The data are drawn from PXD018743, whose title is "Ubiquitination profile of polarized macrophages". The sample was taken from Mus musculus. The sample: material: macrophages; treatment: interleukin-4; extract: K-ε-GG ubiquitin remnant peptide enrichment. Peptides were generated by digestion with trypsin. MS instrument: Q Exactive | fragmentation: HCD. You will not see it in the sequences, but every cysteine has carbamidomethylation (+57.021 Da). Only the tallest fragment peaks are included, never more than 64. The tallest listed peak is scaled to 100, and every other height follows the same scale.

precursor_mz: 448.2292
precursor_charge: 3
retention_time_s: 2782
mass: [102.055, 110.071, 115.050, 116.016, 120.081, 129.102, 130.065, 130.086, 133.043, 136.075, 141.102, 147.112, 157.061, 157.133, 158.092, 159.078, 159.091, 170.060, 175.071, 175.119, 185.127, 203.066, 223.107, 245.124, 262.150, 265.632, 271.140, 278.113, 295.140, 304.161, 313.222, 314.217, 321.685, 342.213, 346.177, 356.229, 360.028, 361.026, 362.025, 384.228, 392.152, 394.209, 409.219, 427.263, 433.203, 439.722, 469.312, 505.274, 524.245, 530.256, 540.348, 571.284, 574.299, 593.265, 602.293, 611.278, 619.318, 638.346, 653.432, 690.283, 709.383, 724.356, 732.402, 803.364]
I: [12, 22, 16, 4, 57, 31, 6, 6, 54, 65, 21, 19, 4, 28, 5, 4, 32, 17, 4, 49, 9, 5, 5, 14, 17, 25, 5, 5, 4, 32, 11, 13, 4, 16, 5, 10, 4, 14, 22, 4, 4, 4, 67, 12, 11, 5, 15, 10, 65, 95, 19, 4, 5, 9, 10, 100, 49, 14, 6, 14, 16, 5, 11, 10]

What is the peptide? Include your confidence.
K(+114.04)VYNISDFSR
Estimated probability: 99%

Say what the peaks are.
175.119 = y1, 262.150 = y2, 409.219 = y3, 524.245 = y4, 611.278 = y5, 724.356 = y6, 342.213 = b2, 505.274 = b3, 619.318 = b4, 732.402 = b5, 158.092 = y1-NH3, 245.124 = y2-NH3, 593.265 = y5-H2O, 602.293 = b4-NH3, 314.217 = a2, 175.071 = int SD-CO, 203.066 = int SD, 278.113 = int YN, 120.081 = immonium F, 136.075 = immonium Y

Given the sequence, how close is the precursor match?
Since the calculated m/z is 448.2298, the error works out to -1.4 ppm.

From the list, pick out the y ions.
y1, y2, y3, y4, y5 and y6.

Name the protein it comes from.
Acyl-CoA (8-3)-desaturase (Fads1, Q920L1), residues 44 to 53.